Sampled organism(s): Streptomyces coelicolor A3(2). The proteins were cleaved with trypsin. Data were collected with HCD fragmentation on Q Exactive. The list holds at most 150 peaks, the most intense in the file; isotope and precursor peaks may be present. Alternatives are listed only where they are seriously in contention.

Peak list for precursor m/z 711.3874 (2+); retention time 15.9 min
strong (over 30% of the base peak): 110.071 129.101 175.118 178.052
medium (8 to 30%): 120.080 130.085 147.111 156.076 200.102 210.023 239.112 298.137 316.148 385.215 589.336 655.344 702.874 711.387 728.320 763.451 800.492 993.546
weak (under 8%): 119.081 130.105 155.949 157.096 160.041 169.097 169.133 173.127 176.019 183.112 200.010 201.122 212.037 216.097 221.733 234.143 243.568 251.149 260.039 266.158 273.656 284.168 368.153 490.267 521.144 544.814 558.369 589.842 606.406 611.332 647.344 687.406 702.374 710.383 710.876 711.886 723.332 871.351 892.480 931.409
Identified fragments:
- 110.071: immonium H
- 129.101: y(1)-H2O
- 130.085: y(1)-NH3
- 130.105: y(1)-H2O isotope
- 147.111: y(1)
- 173.127: a(2)
- 183.112: b(2)-H2O
- 201.122: b(2)
- 266.158: y(2)-H2O
- 284.168: y(2)
- 298.137: b(3)-H2O
- 316.148: b(3)
- 368.153: int TEH
- 385.215: y(3)
- 544.814: y(9)-H2O++
- 611.332: y(10)++
- 702.374: precursor-H2O++
- 702.874: precursor-NH3++
- 711.387: precursor++
- 711.886: precursor++ isotope
- 763.451: y(6)
- 892.480: y(7)
- 993.546: y(8)
ID: ISDLTEHLKTHK
Probability: 99%
Mods: none
Calculated monoisotopic mass: 1420.7674 Da
Error: -5.0 ppm
Backbone bonds with an ion: 8 of 11
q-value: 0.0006
Source protein: Small ribosomal subunit protein uS15 (rpsO, O86655)
Residues: 36-47
Organism: Streptomyces coelicolor
Observed mass: 1420.760 Da